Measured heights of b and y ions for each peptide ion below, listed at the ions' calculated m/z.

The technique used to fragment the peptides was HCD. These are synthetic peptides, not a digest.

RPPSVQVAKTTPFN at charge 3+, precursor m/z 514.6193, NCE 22
133.061 909 y1
254.161 30 b2
269.161 30 b5++
280.129 40 y2
333.190 380 b6++
377.182 170 y3
382.724 200 b7++
389.708 20 y7++
418.243 70 b8++
438.246 120 b4
439.243 70 y8++
478.230 20 y4
482.290 10 b9++
503.272 60 y9++
532.814 40 b10++
537.314 280 b5
579.277 10 y5
583.338 410 b11++
631.864 30 b12++
665.373 280 b6
705.399 999 b13++
707.372 100 y6
764.441 90 b7
778.409 250 y7
835.478 90 b8
877.478 200 y8
1005.536 20 y9

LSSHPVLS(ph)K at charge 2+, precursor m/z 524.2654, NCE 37
147.113 759 y1
201.123 999 b2
425.214 629 b4
621.336 549 b6
734.420 160 b7

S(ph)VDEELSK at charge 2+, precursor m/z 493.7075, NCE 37
147.113 180 y1
234.145 559 y2
347.229 330 y3
476.271 220 y4
605.314 250 y5
720.341 999 y6
819.409 80 y7

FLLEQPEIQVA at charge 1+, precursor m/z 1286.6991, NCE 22
503.286 20 b4
631.345 160 b5
656.361 989 y6
728.398 50 b6
784.420 150 y7
857.440 160 b7
913.463 60 y8
970.524 739 b8
1026.547 70 y9
1098.583 549 b9
1197.651 999 b10